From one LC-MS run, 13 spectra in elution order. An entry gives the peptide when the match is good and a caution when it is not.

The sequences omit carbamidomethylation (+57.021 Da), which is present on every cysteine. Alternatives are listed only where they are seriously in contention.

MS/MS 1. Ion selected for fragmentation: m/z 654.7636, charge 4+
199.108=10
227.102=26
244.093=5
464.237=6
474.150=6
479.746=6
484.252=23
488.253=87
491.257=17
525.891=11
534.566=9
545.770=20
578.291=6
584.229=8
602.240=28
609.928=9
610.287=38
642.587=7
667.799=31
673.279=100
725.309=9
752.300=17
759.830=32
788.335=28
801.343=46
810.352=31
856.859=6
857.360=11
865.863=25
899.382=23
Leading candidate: KNEDDAPETS[Phospho]DDEDQRAETAGSR
Match confidence: fair
Other contenders: KNEDDAPET[Phospho]SDDEDQRAETAGSR [speculative]
These differ only in where the modification sits.
Species: Caenorhabditis elegans
Annotated peaks for the first candidate: b6 (673.279), y9^2 (488.253), y11^2 (610.287), y14-H3PO4^2 (759.830), y12^2 (667.799), y15-H3PO4^2 (810.352), b5 (602.240), internal-PE (227.102), b8 (899.382), y10^2 (545.770), y5 (491.257), internal-PE-CO (199.108), y13^2 (725.309), b5-H2O (584.229), y9-NH3^2 (479.746), internal-NEDD (474.150), internal-NE (244.093)

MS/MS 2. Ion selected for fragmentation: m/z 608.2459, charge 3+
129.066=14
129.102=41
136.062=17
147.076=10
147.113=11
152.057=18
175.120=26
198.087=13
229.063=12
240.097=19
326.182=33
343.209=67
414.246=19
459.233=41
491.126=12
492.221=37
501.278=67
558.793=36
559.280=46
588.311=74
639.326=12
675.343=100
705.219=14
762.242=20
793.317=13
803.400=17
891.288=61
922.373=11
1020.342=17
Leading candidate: [Acetyl]-S[Phospho]GHSVDGEEQSSSAPAR
Match confidence: tentative
Other contenders: [Acetyl]-SGHS[Phospho]VDGEEQSSSAPAR [tentative]
These differ only in where the modification sits.
Species: Caenorhabditis elegans
Annotated peaks for the first candidate: y7 (675.343), y6 (588.311), y5 (501.278), y3 (343.209), b8 (891.288), b5-H3PO4 (492.221), y3-NH3 (326.182), y1 (175.120), b7 (762.242), y4 (414.246), y8 (803.400), b9 (1020.342), b6 (705.219), b8-H3PO4 (793.317), b4 (491.126)

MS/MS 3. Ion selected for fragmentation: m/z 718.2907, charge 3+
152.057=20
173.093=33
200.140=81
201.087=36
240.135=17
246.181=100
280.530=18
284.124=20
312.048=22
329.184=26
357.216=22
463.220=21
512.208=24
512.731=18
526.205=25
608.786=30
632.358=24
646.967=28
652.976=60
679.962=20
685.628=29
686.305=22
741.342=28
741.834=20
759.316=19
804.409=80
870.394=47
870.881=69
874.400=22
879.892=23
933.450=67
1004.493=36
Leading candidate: AKEEET[Phospho]AT[Phospho]EAEGDEKEVK
Match confidence: good
Modified residues: phosphorylation on T6 and phosphorylation on T8
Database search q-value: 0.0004
Species: Caenorhabditis elegans
Annotated peaks: y2 (246.181), b2 (200.140), y7 (804.409), y8 (933.450), y9 (1004.493), internal-EA (201.087), internal-EA-CO (173.093), y11-H3PO4^2 (608.786), prec-H3PO4^3 (685.628), b7-H3PO4 (741.342), b3 (329.184), b9-H3PO4^2 (526.205), y5 (632.358), y3-H2O (357.216)

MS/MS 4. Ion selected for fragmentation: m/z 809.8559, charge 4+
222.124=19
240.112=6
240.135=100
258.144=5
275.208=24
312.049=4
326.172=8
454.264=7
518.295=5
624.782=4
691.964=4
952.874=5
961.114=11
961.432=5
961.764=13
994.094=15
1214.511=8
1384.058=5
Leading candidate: EKPVEKPEEPAVEEDS[Phospho]DGEGDEKDQDKK
Match confidence: tentative
Annotated peaks: b2-H2O (240.135), y2 (275.208), internal-PVE (326.172), y22-H3PO4^2 (1214.511), b4 (454.264), y4 (518.295), b2 (258.144), y11^2 (624.782)

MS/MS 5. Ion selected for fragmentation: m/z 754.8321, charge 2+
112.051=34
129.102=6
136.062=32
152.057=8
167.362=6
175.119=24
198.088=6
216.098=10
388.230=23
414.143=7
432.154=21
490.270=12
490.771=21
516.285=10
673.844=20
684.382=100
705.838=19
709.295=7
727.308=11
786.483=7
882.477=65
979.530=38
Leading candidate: ASGM[Oxidation]S[Phospho]PPTPAQNVR
Match confidence: good
Other contenders: AS[Phospho]GM[Oxidation]SPPTPAQNVR [speculative]
These differ only in where the modification sits.
Modified residues: oxidation on M4 and phosphorylation on S5
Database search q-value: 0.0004
Species: Caenorhabditis elegans
Annotated peaks for the first candidate: y6 (684.382), y8 (882.477), y9 (979.530), y1 (175.119), y3 (388.230), b5-H3PO4 (432.154), prec-H3PO4^2 (705.838), y9^2 (490.270), b8-H3PO4 (727.308), y4 (516.285), b3 (216.098), b3-H2O (198.088)

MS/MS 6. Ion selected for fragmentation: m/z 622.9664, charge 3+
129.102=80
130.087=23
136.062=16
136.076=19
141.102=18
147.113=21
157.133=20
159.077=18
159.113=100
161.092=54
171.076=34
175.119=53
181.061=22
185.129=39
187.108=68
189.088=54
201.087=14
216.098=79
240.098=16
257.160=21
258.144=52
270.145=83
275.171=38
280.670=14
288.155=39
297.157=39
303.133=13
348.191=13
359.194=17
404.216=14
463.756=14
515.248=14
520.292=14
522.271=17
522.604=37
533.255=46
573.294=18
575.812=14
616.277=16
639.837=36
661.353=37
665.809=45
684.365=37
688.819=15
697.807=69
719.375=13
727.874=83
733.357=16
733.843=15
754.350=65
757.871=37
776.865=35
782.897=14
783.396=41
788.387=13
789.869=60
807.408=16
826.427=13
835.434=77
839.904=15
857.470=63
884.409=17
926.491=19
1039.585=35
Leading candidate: VSQSAEQLS[Phospho]PVKEEQK
Match confidence: firm
Modified residues: phosphorylation on S9
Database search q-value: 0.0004
Species: Caenorhabditis elegans
Annotated peaks: a2 (159.113), y13-H3PO4^2 (727.874), y1-H2O (129.102), internal-SQ (216.098), y15-H3PO4^2 (835.434), b2 (187.108), y7 (857.470), y2-NH3 (258.144), y4 (533.255), b3-H2O (297.157), y2 (275.171), y5 (661.353), y12-H3PO4^2 (684.365), y9-H3PO4 (1039.585), y13^2 (776.865), y1-NH3 (130.087), y1 (147.113), y2-H2O (257.160), y8-H3PO4 (926.491), internal-SA (159.077), y15^2 (884.409), y12^2 (733.357), y11-H2O^2 (688.819), y4-H2O (515.248), y8-H3PO4^2 (463.756), y3 (404.216), internal-AE (201.087), y9-H3PO4^2 (520.292)

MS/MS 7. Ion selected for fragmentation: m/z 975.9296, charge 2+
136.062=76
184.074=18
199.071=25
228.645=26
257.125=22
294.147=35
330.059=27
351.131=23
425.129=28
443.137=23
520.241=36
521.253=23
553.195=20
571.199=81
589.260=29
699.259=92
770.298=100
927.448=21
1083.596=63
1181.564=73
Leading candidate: [Gln->pyro-Glu]-QDSEQQAPVAVKS[Phospho]PEM[Oxidation]K
Match confidence: good
Modified residues: cyclisation to pyroglutamate on the N-terminus, phosphorylation on S13 and oxidation on M16
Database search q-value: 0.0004
Species: Caenorhabditis elegans
Annotated peaks: b7 (770.298), b6 (699.259), b5 (571.199), y10 (1181.564), y10-H3PO4 (1083.596), y4 (520.241), y2 (294.147), y5-H3PO4 (589.260), b4-H2O (425.129), a2 (199.071), b4 (443.137), internal-QQ (257.125), b5-H2O (553.195)

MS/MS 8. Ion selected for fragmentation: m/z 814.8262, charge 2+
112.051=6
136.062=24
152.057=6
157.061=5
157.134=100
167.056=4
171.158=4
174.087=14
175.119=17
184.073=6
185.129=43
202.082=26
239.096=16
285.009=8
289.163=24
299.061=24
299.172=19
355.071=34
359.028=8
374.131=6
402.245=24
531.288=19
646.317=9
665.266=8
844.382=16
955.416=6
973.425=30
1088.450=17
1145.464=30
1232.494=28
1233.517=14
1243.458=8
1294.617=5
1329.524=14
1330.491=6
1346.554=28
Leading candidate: AINSGDES[Phospho]EDELNR
Match confidence: firm
Modified residues: phosphorylation on S8
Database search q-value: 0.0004
Species: Caenorhabditis elegans
Annotated peaks: a2 (157.134), b2 (185.129), y8-H3PO4 (973.425), y10-H3PO4 (1145.464), y12-H3PO4 (1346.554), y11-H3PO4 (1232.494), internal-NS (202.082), y2 (289.163), y3 (402.245), y4 (531.288), b3 (299.172), y9-H3PO4 (1088.450), y1 (175.119), y7-H3PO4 (844.382), internal-NS-CO (174.087), y5 (646.317), y10 (1243.458), internal-NSGD (374.131), y11 (1330.491), internal-NS-H2O (184.073)

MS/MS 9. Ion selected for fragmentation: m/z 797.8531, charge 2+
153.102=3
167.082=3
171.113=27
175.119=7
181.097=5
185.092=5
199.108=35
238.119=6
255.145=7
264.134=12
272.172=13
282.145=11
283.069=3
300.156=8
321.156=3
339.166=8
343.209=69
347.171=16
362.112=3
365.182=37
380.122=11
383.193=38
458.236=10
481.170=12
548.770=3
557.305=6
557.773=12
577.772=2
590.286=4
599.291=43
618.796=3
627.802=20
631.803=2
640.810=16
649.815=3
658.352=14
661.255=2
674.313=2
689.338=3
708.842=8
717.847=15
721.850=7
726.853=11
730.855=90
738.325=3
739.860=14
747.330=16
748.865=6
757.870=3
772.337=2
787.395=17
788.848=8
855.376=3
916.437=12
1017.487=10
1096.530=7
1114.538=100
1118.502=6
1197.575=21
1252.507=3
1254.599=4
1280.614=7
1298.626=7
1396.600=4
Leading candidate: TPTT[Phospho]PTEETVDAPR
Match confidence: firm
Modified residues: phosphorylation on T4
Annotated peaks: y10 (1114.538), y3 (343.209), y11-H3PO4^2 (599.291), b4-H3PO4 (383.193), b2 (199.108), a2 (171.113), y11-H3PO4 (1197.575), y7 (787.395), y13^2 (747.330), y6 (658.352), y2 (272.172), y8 (916.437), b4 (481.170), y10^2 (557.773), internal-PTT[Phospho] (380.122), b3-H2O (282.145), y9 (1017.487), y4 (458.236), b3 (300.156), prec-H2O^2 (788.848), y10-H2O (1096.530), y1 (175.119), y2-NH3 (255.145), y12-H3PO4 (1298.626), y5 (557.305), prec-H3PO4^2 (748.865), b2-H2O (181.097), y12 (1396.600), y12-H3PO4^2 (649.815), internal-PTT[Phospho]-H2O (362.112), y10-H2O^2 (548.770), y13-H2O^2 (738.325), b11 (1252.507), internal-TT[Phospho] (283.069), b6-H2O (661.255)

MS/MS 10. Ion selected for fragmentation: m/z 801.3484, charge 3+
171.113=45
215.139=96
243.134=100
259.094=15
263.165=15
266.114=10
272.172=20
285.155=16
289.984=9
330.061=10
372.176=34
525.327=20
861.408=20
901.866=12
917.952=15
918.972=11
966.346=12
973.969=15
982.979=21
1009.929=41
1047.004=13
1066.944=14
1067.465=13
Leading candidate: IEELDENS[Phospho]DTDLQKS[Phospho]PRPR
Match confidence: fair
Other contenders: IEELDENSDT[Phospho]DLQKS[Phospho]PRPR [speculative]
These differ only in where the modification sits.
Species: Caenorhabditis elegans
Annotated peaks for the first candidate: b2 (243.134), a2 (215.139), b3 (372.176), y2 (272.172), y4 (525.327), internal-EE (259.094), y4^2 (263.165), y14^2 (901.866)

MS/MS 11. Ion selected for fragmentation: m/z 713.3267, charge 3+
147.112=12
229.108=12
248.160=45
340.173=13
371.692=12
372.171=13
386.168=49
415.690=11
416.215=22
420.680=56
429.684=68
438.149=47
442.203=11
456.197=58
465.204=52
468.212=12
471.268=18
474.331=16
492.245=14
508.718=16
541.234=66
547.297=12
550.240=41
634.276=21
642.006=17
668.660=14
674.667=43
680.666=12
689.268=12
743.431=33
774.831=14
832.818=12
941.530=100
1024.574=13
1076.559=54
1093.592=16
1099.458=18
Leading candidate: NRS[Phospho]PVHSAST[Phospho]PTGPDLLTK
Match confidence: good
Modified residues: phosphorylation on S3 and phosphorylation on T10
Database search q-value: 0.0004
Species: Caenorhabditis elegans
Annotated peaks: y9 (941.530), b7^2 (429.684), b8-H2O^2 (456.197), b7-H2O^2 (420.680), b8^2 (465.204), b6^2 (386.168), b3 (438.149), y2 (248.160), b10-H3PO4^2 (550.240), y7 (743.431), b8-H3PO4^2 (416.215), b5 (634.276), y9^2 (471.268), b10-H3PO4 (1099.458), b9^2 (508.718), y4 (474.331), y10-H3PO4 (1024.574), b3-H3PO4 (340.173), b15^2 (832.818), internal-PTGPD (468.212), prec-H3PO4^3 (680.666), b12-H2O^2 (689.268), y1 (147.112)

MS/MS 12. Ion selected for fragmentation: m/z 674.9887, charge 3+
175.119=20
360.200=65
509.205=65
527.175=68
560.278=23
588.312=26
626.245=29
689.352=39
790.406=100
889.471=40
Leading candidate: KES[Phospho]GTHVDTVVTTIDGQR
Match confidence: speculative
Other contenders: KESGT[Phospho]HVDTVVTTIDGQR [speculative]; KESGTHVDT[Phospho]VVTTIDGQR [speculative]
These differ only in where the modification sits.
Species: Caenorhabditis elegans
Annotated peaks for the first candidate: y7 (790.406), b9-H2O^2 (509.205), y3 (360.200), y8 (889.471), y6 (689.352), y5 (588.312), y1 (175.119)

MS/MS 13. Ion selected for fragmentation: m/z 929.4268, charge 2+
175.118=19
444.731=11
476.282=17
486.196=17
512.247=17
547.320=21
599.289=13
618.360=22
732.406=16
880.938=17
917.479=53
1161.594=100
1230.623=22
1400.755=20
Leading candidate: SGAGSGLS[Phospho]PFGQNAASTIR
Match confidence: good
Modified residues: phosphorylation on S8
Species: Caenorhabditis elegans
Annotated peaks: y11 (1161.594), y9 (917.479), y12-H3PO4 (1230.623), y6 (618.360), y5 (547.320), y1 (175.118), b7-H2O (512.247), y4 (476.282), y7 (732.406), b8-H3PO4 (599.289)

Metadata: The biological source of the sample is Caenorhabditis elegans. Conditions of this sample: material: whole animals, neuronal proteins labelled by TurboID; genotype: pkc-1(nj3) loss of function; pan-neuronal TurboID; time: young adult; extract: streptavidin-enriched proteins, phosphopeptides. Protease used: trypsin. Fragmentation was carried out by HCD, with Q Exactive HF as the instrument.